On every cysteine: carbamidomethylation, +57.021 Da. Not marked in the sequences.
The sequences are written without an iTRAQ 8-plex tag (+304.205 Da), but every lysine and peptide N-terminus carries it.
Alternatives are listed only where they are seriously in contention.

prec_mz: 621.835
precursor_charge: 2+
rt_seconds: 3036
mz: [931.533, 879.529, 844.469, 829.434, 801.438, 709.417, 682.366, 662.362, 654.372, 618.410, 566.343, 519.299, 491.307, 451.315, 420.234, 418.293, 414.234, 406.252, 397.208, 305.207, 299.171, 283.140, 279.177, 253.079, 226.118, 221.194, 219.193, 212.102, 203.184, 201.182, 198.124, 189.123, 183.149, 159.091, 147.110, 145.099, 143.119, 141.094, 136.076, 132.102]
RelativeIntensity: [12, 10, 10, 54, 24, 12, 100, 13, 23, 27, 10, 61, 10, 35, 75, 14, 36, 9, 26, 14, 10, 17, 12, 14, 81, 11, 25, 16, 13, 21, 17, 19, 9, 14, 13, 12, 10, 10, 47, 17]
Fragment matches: 132.102: y1, 136.076: immonium Y, 189.123: y2, 198.124: internal-PQ-CO, 226.118: internal-PQ, 283.140: internal-PQG, 299.171: y3-H2O, 397.208: y4-NH3, 414.234: y4, 420.234: b1, 491.307: a2, 519.299: b2, 654.372: a3, 682.366: b3, 801.438: a4, 829.434: b4
Top candidate: DVYFPQGL
Confidence: 99%
Molecular formula: C52[13C]7H87N12[15N]O16
Calculated mass: 1241.6599 Da
Bond coverage: 6 of 7
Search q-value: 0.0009
Cleavage: one end was not made by the enzyme
Order taken from the database: P5-Q6

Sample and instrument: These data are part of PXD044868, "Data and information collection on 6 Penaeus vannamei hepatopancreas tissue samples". Taxonomy: Penaeus vannamei. Shrimp (Penaeus vannamei) were injected with dsRNA against interferon regulatory factor (PvIRF) or control EGFP dsRNA, then infected with white spot syndrome virus 12 h later. Hepatopancreas was collected 12 h after infection, pooled into three subgroups per group, and profiled by iTRAQ quantitative proteomics. Sample details: material: hepatopancreas; treatment: white spot syndrome virus infection; time: 12 h post infection. Proteins were subjected to digestion with trypsin. Instrument = Q Exactive HF.